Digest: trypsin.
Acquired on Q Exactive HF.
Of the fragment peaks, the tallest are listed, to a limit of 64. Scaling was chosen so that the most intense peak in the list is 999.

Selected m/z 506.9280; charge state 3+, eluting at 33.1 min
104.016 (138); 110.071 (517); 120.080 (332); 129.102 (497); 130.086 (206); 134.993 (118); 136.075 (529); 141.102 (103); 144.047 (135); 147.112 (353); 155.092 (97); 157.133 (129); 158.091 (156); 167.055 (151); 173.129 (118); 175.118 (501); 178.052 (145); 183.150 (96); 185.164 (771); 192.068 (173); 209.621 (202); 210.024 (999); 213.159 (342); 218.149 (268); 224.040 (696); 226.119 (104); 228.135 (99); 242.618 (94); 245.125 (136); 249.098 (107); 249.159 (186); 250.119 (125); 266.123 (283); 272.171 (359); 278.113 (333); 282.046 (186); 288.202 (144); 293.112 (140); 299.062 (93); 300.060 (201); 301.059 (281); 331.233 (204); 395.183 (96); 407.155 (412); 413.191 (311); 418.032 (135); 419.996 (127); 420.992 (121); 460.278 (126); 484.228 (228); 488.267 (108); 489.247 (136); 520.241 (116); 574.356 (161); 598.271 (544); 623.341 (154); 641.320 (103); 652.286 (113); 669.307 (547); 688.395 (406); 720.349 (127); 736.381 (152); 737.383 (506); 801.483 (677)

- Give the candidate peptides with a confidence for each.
  #1 HQFANALNYEIAK: 99%

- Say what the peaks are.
  immonium H: 110.07
immonium F: 120.08
y1-H2O: 129.10
y1-NH3: 130.09
immonium Y: 136.08
y1: 147.11
y2: 218.15
b4++: 242.62
b2-NH3: 249.10
b2: 266.12
y3: 331.23
b3-H2O: 395.18
int. NYE: 407.16
b3: 413.19
y4: 460.28
b4: 484.23
int. LNYE: 520.24
b5: 598.27
y5: 623.34
b6-NH3: 652.29
b6: 669.31
y6-NH3: 720.35
y6: 737.38

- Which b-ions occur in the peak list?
  b2, b3, b4, b5 and b6.

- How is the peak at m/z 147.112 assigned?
  Peak m/z 147.112 -> y1: the last residue (K), charge 1+.

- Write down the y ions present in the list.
  y1, y2, y3, y4, y5 and y6.

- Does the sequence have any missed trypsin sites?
  No, none.